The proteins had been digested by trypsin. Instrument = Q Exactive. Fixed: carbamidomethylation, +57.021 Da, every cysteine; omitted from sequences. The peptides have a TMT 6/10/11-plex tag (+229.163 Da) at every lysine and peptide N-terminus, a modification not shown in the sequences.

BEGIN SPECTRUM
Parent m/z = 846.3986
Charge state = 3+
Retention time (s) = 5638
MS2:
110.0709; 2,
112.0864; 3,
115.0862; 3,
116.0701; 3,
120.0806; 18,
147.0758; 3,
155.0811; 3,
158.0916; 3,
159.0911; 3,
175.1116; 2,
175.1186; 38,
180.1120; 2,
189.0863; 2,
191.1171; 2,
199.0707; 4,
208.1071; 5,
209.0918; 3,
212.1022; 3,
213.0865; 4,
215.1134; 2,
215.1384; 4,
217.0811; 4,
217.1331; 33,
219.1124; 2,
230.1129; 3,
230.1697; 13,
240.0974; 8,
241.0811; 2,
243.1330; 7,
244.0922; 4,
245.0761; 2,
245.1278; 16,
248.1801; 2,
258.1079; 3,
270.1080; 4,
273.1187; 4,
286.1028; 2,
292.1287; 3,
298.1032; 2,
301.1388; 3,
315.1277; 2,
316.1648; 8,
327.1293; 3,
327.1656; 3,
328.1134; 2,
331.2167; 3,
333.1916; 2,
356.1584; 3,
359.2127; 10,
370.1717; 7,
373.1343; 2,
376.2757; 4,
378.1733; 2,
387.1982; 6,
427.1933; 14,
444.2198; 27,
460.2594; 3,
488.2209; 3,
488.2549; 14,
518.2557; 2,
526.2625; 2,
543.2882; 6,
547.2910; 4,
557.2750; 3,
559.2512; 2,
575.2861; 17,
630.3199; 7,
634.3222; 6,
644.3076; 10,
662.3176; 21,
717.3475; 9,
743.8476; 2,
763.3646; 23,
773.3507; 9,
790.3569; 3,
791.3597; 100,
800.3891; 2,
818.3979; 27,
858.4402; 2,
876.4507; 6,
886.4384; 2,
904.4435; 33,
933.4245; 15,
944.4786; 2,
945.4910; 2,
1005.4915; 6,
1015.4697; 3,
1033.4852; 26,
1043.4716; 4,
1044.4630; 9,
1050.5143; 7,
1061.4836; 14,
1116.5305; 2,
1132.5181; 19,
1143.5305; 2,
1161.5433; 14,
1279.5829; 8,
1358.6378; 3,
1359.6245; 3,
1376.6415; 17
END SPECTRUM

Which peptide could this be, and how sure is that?
EESSELEQPFAQDTSSVGPDR
Confidence: very high

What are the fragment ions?
  791.36 b5
  175.12 y1
  904.44 b6
  217.13 PF-CO internal
  818.40 y8
  444.22 y4
  1033.49 b7
  763.36 a5
  662.32 b4
  1132.52 y11
  120.08 imm(F)
  575.29 b3
  1376.64 y13
  245.13 PF internal
  933.42 y9
  1161.54 b8
  488.25 b2
  427.19 y4-NH3
  1061.48 y10
  230.17 cleaved tag
  359.21 b1
  644.31 b4-H2O
  773.35 b5-H2O
  717.35 y7
  1044.46 y10-NH3
  240.10 EQ-H2O internal
  316.16 PFA internal
  1279.58 y12
  243.13 EL internal
  630.32 y6
  370.17 y3-NH3
  634.32 a4
  387.20 y3
  1005.49 a7
  876.45 a6
  543.29 y5
  215.14 EL-CO internal
  199.07 ES-H2O internal
  270.11 GPD internal
  547.29 a3
  244.09 QD internal
  1043.47 y10-H2O
  273.12 y2-NH3
  213.09 PD internal
  217.08 ES internal
  460.26 a2
  158.09 y1-NH3
  258.11 EQ internal
  331.22 a1
  155.08 GP internal
  112.09 imm(R-NH3)
  1358.64 y13-H2O
  1359.62 y13-NH3
  230.11 EQ-CO internal
  557.28 b3-H2O
  1015.47 b7-H2O
  886.44 b6-H2O
  526.26 y5-NH3
  559.25 PFAQD internal
  743.85 y14-H2O^2
  189.09 TS internal
  191.12 FA-CO internal
  315.13 AQD internal
  1143.53 b8-H2O
  800.39 y8-H2O
  219.11 FA internal

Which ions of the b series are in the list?
b1, b2, b3, b4, b5, b6, b7 and b8.

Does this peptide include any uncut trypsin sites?
Zero missed sites.